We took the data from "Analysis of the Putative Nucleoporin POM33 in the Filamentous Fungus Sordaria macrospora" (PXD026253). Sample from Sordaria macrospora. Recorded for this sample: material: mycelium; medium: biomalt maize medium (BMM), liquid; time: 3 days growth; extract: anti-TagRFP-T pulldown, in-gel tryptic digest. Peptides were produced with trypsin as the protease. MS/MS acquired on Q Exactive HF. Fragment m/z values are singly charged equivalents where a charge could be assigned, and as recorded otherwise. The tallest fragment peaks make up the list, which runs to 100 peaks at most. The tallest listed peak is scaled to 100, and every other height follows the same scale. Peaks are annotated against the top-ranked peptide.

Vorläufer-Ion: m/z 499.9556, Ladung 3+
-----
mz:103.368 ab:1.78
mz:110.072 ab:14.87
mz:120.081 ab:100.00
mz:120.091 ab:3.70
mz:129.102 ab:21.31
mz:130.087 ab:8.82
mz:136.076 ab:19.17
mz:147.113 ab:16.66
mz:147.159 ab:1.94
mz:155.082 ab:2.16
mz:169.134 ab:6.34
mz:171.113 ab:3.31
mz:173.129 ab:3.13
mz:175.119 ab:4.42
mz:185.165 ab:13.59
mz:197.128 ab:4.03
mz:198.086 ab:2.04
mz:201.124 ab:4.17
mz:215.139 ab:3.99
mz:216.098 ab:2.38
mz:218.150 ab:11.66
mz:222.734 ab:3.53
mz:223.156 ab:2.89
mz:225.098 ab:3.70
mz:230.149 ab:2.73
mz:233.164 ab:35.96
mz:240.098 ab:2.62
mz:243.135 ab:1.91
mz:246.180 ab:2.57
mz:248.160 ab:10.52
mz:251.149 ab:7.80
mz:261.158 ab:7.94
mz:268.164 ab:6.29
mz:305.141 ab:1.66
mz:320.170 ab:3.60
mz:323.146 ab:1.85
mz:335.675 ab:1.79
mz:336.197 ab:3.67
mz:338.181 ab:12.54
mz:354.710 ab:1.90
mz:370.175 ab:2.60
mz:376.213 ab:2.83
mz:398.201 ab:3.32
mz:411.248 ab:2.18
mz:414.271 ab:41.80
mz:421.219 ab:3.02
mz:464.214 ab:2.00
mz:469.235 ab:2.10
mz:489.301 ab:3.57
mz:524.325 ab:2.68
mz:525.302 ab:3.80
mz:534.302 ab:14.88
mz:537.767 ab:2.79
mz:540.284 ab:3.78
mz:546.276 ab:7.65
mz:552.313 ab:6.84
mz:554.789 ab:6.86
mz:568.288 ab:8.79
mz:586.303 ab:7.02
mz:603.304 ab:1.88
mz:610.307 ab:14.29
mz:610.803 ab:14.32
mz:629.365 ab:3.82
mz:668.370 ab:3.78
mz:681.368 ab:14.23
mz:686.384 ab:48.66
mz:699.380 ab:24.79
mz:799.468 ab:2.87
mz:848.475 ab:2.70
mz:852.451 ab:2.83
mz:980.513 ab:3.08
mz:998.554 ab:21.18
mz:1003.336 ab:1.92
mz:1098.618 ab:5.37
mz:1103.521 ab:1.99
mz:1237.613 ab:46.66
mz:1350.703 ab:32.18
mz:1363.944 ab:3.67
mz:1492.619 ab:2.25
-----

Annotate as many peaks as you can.
110.072: immonium H; 120.081: immonium F; 129.102: y1-H2O; 130.087: y1-NH3; 147.113: y1; 169.134: internal PV-CO; 171.113: internal IG; 173.129: a2; 197.128: internal PV; 198.086: internal SQ-H2O; 201.124: b2; 215.139: internal IT; 216.098: internal SQ; 218.150: y2; 223.156: internal HI-CO; 225.098: internal SH; 233.164: internal FI-CO; 251.149: internal HI; 261.158: internal FI; 268.164: internal PVA; 320.170: b3-H2O; 338.181: b3; 370.175: internal GSQP; 414.271: y4; 525.302: y5-NH3; 534.302: b5-H2O; 552.313: b5; 629.365: y6; 668.370: y7-H2O; 681.368: b6-H2O; 686.384: y7; 699.380: b6; 799.468: y8

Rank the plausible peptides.
ISHITFIGSQPVAK (confidence 90%)

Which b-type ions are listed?
b2, b3, b5 and b6.